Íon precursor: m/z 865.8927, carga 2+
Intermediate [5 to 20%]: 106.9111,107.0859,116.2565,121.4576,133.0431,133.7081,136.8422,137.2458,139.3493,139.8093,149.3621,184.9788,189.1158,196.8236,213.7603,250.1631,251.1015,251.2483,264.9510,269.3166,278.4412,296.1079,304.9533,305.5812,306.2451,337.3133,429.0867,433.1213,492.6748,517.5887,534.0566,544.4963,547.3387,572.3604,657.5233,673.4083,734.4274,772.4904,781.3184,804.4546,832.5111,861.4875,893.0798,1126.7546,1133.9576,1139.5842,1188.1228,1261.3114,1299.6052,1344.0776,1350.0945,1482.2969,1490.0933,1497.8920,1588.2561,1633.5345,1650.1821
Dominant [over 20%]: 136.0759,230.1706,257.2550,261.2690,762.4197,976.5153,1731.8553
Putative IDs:
- SDTTK[TMT6plex]VDYC[Carbamidomethyl]YYS	fair, 70%
Observed mass: 1729.771 Da
Peak labels: imm C(cam) (133.0431) | imm Y (136.0759) | whole tag (230.1706) | y2-H2O (251.1015) | internal K[TMT6plex]VD (572.3604) | internal TK[TMT6plex]VD (673.4083) | a5 (734.4274) | b5 (762.4197) | b6 (861.4875) | b7 (976.5153) | b8 (1139.5842) | b9 (1299.6052)

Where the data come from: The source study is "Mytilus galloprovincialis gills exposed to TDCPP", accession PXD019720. Species of origin: Mytilus galloprovincialis. Recorded for this sample: run type: fraction series; material: gills; mixed conditions: control, solvent control (acetone) and TDCPP 10 µg/L at 7 and 28 days; extract: high pH reversed-phase peptide fraction; fraction: fraction 2. Proteolytic enzyme: trypsin. The instrument used was LTQ Orbitrap Elite.